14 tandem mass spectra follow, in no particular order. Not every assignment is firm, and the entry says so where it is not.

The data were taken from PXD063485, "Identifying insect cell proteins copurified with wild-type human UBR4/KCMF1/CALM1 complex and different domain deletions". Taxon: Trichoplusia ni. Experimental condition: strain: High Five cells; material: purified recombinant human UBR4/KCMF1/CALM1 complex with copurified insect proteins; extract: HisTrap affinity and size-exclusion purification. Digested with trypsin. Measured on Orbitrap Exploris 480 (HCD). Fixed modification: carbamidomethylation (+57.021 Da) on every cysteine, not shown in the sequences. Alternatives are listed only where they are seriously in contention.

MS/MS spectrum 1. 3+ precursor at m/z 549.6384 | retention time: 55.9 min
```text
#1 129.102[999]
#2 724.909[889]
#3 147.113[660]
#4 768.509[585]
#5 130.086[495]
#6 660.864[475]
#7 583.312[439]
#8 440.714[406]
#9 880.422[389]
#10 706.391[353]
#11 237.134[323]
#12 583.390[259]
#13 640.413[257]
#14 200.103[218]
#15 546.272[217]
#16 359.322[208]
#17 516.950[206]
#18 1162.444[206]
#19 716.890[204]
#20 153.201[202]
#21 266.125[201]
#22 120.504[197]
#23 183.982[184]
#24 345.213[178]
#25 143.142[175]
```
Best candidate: unidentified
Observed mass: 1645.893 Da

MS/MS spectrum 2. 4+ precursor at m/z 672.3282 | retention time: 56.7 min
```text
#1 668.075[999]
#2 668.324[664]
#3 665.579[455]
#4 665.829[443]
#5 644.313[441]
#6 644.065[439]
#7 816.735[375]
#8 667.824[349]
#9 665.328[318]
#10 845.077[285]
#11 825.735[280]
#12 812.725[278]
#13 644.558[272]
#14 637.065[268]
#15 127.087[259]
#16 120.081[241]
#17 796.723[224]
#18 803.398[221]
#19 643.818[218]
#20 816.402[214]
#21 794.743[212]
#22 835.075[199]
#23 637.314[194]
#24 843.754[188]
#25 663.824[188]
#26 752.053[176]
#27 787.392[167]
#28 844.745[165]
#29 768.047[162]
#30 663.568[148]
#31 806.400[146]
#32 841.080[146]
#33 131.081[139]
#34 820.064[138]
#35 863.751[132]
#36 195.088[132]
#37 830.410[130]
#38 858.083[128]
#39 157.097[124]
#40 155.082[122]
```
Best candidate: unknown
Observed mass: 2685.284 Da

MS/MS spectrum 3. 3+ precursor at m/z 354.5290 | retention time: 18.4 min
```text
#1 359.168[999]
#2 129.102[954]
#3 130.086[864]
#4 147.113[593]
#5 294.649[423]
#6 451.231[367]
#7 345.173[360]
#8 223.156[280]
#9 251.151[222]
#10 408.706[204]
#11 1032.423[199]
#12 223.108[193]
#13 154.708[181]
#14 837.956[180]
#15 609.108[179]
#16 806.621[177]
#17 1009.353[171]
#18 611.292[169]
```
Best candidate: HLAEHEVVK (very likely)
Share of listed intensity explained: 73%
From protein: Fatty acyl-CoA reductase (LOC113498612, A0A7E5W1K5)
Protein positions: 213-221
Observed mass: 1060.565 Da
Fragment ions:
147.11  y1
251.15  b2
451.23  b4
294.65  b5++
359.17  b6++
408.71  b7++
129.10  y1-H2O
130.09  y1-NH3
223.16  a2

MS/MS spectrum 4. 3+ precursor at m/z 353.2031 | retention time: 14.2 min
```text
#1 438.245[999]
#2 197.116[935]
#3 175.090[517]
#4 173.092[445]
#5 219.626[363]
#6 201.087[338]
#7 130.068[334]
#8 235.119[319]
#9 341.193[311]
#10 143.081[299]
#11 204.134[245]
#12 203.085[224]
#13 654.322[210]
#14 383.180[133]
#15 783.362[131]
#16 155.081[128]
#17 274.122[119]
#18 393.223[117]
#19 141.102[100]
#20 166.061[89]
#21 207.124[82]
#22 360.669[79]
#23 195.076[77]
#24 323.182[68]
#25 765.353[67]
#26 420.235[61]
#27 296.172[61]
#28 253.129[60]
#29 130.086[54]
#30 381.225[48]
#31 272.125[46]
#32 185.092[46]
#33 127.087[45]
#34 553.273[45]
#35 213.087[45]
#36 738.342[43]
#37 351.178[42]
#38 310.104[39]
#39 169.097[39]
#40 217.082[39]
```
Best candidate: no confident match
Observed mass: 1056.587 Da

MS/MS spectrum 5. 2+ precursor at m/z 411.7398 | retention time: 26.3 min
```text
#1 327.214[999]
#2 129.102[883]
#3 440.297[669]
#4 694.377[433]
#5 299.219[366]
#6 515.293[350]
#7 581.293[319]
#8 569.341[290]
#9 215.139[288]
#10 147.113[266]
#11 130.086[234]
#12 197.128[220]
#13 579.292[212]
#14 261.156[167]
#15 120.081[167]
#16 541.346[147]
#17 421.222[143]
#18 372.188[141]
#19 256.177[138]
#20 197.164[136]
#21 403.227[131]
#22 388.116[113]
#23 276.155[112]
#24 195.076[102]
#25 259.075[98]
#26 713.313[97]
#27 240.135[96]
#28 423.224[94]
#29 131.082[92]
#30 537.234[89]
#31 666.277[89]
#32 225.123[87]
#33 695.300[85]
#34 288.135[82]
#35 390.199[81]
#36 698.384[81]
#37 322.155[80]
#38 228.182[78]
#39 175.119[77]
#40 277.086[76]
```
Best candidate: KLGTFEK (very likely)
Share of listed intensity explained: 31%
Observed mass: 821.465 Da
Fragment ions:
147.11  y1
276.16  y2
423.22  y3
581.29  y5
694.38  y6
129.10  y1-H2O
130.09  y1-NH3
403.23  parent-NH3++
120.08  imm F

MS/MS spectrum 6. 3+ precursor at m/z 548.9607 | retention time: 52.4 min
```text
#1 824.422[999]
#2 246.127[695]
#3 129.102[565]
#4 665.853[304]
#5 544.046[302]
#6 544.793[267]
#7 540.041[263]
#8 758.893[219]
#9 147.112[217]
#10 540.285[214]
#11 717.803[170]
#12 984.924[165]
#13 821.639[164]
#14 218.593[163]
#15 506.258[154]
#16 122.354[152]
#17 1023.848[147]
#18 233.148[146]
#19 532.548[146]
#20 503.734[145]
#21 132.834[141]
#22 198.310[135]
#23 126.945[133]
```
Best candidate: no reliable match
Observed mass: 1643.860 Da

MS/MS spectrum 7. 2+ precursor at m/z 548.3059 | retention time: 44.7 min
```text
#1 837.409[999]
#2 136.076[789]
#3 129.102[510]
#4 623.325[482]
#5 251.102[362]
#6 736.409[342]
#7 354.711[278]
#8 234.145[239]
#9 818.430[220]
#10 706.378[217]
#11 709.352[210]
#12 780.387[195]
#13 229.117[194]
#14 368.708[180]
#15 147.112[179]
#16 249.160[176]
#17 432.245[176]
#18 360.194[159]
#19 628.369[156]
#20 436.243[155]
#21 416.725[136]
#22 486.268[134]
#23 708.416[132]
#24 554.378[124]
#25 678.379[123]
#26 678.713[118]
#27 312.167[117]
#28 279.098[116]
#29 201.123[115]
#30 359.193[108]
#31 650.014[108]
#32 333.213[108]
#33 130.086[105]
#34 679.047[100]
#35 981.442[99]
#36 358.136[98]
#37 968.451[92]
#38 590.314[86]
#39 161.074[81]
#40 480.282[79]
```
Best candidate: IDAPAPVPTSK (very likely)
Share of listed intensity explained: 20%
From protein: Enhancer of polycomb-like protein (LOC113504304, A0A7E5WPU8)
Protein positions: 818-828
Observed mass: 1094.597 Da
Fragment ions:
147.11  y1
234.15  y2
432.25  y4
628.37  y6
229.12  b2
129.10  y1-H2O
130.09  y1-NH3
201.12  a2

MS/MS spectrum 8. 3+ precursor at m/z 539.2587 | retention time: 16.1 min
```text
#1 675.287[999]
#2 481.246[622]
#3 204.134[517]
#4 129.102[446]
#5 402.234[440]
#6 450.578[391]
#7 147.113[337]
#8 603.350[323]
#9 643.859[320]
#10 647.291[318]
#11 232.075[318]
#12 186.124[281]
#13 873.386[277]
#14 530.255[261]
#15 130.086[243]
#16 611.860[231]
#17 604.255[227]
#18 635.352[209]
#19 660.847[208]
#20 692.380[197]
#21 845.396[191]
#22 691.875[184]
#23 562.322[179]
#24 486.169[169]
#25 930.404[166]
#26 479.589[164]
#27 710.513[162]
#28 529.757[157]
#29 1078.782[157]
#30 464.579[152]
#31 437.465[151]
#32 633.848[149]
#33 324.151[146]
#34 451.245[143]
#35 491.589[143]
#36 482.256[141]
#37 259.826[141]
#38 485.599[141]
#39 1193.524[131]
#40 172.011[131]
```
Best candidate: no confident match
Observed mass: 1614.754 Da

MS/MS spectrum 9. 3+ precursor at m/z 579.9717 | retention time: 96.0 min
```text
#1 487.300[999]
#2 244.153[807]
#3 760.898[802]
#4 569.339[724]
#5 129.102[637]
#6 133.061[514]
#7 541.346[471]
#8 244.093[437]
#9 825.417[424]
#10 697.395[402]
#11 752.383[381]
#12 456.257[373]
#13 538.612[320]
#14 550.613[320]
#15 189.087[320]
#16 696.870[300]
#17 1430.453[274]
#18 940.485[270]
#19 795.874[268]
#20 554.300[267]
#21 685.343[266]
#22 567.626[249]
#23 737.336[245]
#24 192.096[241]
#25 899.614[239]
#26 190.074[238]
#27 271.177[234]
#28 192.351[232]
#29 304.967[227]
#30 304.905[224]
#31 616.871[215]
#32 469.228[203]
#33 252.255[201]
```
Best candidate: LRDALQQDIMMYIK (very likely)
Share of listed intensity explained: 28%
From protein: Cullin-5 (LOC113498293, A0A7E5W0B9)
Protein positions: 56-69
Observed mass: 1736.893 Da
Fragment ions:
554.30  y4
685.34  y5
456.26  b4
569.34  b5
697.40  b6
940.49  b8
129.10  y1-H2O
541.35  a5

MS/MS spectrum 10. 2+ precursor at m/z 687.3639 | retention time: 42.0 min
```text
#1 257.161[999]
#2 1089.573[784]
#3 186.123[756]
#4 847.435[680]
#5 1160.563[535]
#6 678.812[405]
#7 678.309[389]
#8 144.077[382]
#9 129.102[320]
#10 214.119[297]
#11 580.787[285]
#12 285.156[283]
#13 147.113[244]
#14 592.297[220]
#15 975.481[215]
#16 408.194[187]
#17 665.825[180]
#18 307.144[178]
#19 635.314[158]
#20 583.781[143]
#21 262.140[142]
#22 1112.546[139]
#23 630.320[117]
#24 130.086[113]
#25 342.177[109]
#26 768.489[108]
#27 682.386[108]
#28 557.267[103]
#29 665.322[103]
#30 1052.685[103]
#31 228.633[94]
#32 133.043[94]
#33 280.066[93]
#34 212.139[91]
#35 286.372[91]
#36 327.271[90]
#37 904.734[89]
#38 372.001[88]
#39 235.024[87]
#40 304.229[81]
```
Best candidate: GIGGK[+114.0429]PGSVVTCK (very likely)
Share of listed intensity explained: 40%
From protein: DnaJ homolog subfamily A member 2-like (LOC113501015, A0A7E5WAV9)
Protein positions: 142-154
Observed mass: 1372.713 Da
Fragment ions:
147.11  y1
307.14  y2
408.19  y3
847.44  y8
1089.57  y9
285.16  b4
129.10  y1-H2O
130.09  y1-NH3
257.16  a4
133.04  imm C(cam)

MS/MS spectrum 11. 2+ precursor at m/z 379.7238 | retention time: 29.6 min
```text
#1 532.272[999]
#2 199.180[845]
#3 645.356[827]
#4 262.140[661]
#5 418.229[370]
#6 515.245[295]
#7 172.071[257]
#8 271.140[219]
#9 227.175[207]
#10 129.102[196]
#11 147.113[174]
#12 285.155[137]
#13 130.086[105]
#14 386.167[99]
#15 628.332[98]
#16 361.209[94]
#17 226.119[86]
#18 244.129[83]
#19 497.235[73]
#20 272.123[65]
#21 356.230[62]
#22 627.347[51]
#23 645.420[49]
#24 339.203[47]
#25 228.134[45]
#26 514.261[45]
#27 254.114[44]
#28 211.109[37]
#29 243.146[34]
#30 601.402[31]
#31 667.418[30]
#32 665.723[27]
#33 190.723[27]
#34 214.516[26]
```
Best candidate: ILNGVDK (near certain)
Share of listed intensity explained: 91%
Observed mass: 757.433 Da
Fragment ions:
147.11  y1
262.14  y2
361.21  y3
418.23  y4
532.27  y5
645.36  y6
227.18  b2
129.10  y1-H2O
130.09  y1-NH3
244.13  y2-H2O
514.26  y5-H2O
515.25  y5-NH3
627.35  y6-H2O
628.33  y6-NH3
199.18  a2
172.07  int. NG
228.13  int. LN
271.14  int. NGV
272.12  int. GVD
285.16  int. LNG
386.17  int. NGVD

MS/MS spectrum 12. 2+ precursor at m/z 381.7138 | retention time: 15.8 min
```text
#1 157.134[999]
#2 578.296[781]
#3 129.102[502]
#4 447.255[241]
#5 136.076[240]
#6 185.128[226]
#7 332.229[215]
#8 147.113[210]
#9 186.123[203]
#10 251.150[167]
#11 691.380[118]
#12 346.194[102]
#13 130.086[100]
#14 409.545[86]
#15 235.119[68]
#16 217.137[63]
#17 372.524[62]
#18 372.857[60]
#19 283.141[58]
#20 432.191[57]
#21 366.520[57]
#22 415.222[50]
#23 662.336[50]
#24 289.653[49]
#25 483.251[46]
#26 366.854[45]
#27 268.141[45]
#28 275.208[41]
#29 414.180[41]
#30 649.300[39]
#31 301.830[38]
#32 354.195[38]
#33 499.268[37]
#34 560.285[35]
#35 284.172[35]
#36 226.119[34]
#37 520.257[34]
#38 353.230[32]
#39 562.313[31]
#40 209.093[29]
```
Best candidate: ALMDGKK (near certain)
Share of listed intensity explained: 72%
From protein: Nuclear pore complex protein (LOC113505821, A0A7E5WVA0)
Protein positions: 414-420
Observed mass: 761.413 Da
Fragment ions:
147.11  y1
275.21  y2
332.23  y3
447.26  y4
578.30  y5
289.65  y5++
691.38  y6
346.19  y6++
185.13  b2
129.10  y1-H2O
130.09  y1-NH3
560.29  y5-H2O
157.13  a2
186.12  int. GK
432.19  int. MDGK

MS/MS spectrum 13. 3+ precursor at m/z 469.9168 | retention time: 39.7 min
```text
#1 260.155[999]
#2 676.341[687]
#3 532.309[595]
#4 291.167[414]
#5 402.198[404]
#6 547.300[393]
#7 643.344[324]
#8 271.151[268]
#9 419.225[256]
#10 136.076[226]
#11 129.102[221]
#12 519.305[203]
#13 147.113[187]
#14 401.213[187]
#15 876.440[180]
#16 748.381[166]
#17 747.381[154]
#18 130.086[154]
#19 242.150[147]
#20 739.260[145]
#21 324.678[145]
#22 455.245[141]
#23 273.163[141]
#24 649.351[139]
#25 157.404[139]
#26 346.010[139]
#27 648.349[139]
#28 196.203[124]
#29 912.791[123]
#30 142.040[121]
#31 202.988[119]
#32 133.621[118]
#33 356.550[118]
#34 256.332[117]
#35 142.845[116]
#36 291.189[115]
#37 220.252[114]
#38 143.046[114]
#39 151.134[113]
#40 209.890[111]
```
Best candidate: unknown
Observed mass: 1406.729 Da

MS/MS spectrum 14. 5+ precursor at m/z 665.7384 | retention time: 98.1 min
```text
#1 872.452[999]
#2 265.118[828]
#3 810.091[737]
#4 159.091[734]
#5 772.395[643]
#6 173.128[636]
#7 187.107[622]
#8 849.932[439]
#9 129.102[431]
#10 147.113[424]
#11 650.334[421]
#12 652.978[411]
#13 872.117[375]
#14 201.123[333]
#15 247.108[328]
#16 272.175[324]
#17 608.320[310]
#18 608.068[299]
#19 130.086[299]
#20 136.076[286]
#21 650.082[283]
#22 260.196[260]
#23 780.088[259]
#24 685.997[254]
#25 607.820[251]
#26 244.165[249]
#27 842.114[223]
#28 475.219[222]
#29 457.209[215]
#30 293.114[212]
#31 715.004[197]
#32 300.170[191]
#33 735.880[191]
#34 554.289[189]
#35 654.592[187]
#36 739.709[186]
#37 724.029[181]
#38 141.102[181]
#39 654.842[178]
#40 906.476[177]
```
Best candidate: no reliable match
Observed mass: 3323.656 Da